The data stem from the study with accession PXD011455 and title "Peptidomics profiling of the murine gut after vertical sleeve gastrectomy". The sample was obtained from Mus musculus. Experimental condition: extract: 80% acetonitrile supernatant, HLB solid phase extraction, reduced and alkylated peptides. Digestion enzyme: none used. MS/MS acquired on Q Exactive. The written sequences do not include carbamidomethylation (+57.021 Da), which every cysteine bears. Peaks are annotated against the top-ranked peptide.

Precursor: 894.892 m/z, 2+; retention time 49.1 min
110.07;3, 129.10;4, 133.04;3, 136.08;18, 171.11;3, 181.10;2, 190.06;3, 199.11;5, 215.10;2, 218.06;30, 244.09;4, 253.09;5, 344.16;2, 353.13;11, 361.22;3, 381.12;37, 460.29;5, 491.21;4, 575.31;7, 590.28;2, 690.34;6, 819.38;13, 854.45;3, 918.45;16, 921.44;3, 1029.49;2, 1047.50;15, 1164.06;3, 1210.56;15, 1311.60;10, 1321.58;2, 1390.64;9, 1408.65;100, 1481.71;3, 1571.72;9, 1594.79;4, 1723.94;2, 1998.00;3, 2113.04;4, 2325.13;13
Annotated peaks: y(12) 1408.65, b(3) 381.12, b(2) 218.06, imm(Y) 136.08, y(8) 918.45, y(10) 1210.56, y(9) 1047.50, y(7) 819.38, a(3) 353.13, y(11) 1311.60, y(13) 1571.72, y(12)-H2O 1390.64, y(5) 575.31, y(6) 690.34, y(4) 460.29, internal-PT 199.11, internal-PTYE 491.21, internal-PT-CO 171.11, a(1) 133.04, y(3) 361.22, a(2) 190.06, y(9)-H2O 1029.49, internal-PTYEV 590.28, internal-DV 215.10, internal-PT-H2O 181.10
Suggested sequence: CGYPTYEVEDDVSRV, confident, 99%
Mods: only the fixed ones; Chemical formula: C76H113N19O29S; Monoisotopic mass: 1787.7672 Da; Intensity explained: 85%; Bonds covered: 11 of 14; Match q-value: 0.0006; Order not fixed by the main ion series: C1-G2, S13-V15